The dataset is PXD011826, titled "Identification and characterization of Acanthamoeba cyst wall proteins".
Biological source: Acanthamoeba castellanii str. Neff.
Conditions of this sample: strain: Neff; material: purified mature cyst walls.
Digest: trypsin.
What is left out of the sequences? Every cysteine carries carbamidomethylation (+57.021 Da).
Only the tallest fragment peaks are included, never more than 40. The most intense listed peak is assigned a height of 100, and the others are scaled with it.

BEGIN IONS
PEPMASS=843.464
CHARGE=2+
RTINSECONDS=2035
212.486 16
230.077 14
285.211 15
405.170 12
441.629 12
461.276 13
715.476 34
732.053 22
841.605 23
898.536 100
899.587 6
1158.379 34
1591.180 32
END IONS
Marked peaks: y5 = 461.28 | y10 = 898.54 | b2 +ND = 230.08
Best hit: NDLQFAVPGGLIGVGTK
Match confidence: 60%
Neutral mass: 1684.913 Da